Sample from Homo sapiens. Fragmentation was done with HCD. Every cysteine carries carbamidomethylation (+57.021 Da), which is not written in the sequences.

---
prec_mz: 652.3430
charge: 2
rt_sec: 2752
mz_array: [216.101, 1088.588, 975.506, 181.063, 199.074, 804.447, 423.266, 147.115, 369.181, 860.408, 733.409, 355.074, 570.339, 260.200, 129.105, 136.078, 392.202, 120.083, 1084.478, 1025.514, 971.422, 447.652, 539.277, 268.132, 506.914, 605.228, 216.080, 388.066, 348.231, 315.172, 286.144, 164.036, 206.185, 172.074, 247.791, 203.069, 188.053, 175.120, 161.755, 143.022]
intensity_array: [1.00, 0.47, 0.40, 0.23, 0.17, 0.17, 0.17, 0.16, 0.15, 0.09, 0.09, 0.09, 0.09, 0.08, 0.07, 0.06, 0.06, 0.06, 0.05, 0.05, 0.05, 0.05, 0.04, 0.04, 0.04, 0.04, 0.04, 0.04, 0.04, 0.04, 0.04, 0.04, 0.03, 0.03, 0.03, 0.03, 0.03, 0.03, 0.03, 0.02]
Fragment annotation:
147.12,y1 +K
260.20,y2 +L
423.27,y3 +Y
570.34,y4 +F
804.45,y6 +AY
975.51,y8 +GN
1088.59,y9 +L
216.10,b2 +SQ
129.11,y1-18
199.07,b2-17
369.18,b4-17
172.07,int(GN)
120.08,immonium F
136.08,immonium Y
ID: SQLGNAYFYLK, 0.99
Modifications: none
Elemental formula: C62H90N14O17
Calculated monoisotopic mass: 1302.6608 Da
Precursor error: +8.1 ppm
Intensity explained: 70%
Bond coverage: 7 of 10
Protein match: G-protein-signaling modulator 1 (GPSM1, Q86YR5)
Residues: 70-80
Organism: Homo sapiens
Measured neutral mass: 1302.671 Da
Stretches of unproven order: S1-Q2, G4-N5, A6-Y7